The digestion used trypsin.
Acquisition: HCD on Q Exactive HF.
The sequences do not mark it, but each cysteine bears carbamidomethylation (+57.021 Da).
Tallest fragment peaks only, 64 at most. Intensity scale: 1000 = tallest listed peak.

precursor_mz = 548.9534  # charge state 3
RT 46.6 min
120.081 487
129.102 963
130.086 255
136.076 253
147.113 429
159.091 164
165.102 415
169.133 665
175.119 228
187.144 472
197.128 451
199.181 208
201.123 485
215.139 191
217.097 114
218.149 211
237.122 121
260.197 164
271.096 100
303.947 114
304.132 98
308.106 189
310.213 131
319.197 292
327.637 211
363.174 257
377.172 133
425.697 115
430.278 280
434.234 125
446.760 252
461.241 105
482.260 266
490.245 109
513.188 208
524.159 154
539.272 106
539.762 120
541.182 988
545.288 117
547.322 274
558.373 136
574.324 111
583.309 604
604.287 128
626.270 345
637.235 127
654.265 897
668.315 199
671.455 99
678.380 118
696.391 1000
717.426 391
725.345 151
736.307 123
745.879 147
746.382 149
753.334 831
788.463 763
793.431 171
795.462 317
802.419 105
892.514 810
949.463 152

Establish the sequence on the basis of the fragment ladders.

The precursor at m/z 548.9534, charge 3+, has a neutral mass of 1643.838 Da.

The y ions, taken from the C-terminus, build up from water plus a proton (19.018):
y1 147.113: +128.095 = K
y2 218.149: +71.036 = A
y3 319.197: +101.048 = T
y4 482.260: +163.063 = Y
y5 583.309: +101.049 = T
y6 696.391: +113.082 = L/I
y7 795.462: +99.071 = V
y8 892.514: +97.052 = P
Subtracting the last y ion from MH+: 752.33 = a gap of unknown composition

b series, N-terminal residue first, counted from a proton (1.007):
b ion 541.182: +540.175 = a gap of unknown composition
b ion 654.265: +113.083 = L/I
b ion 753.334: +99.069 = V
b ion 949.463: +196.129 = possibly P + V

So far the sequence reads (540.175 Da)LVPVLTYTAK, with masses in place of the unread parts. I and L are not distinguished.

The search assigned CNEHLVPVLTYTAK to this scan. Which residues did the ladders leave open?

540.175 Da is C(cam)NEH, whose residues add up to 540.175.
Peptide mass: 1643.834 Da (calculated).

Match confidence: 0.99
Peak assignments: y1-H2O at 129.102 | y1-NH3 at 130.086 | imm(Y) at 136.076 | y1 at 147.113 | int. VP-CO at 169.133 | int. LT-CO at 187.144 | int. VP at 197.128 | y2-NH3 at 201.123 | int. LT at 215.139 | y2 at 218.149 | b4^2 at 271.096 | int. LVP at 310.213 | y3 at 319.197 | b5^2 at 327.637 | b6^2 at 377.172 | b7^2 at 425.697 | y8^2 at 446.760 | y4 at 482.260 | a4 at 513.188 | b4-NH3 at 524.159 | b4 at 541.182 | int. PVLTY at 574.324 | y5 at 583.309 | a5 at 626.270 | b5-NH3 at 637.235 | b5 at 654.265 | y6-H2O at 678.380 | y6 at 696.391 | b6-NH3 at 736.307 | b6 at 753.334 | y7 at 795.462 | y8 at 892.514 | b8 at 949.463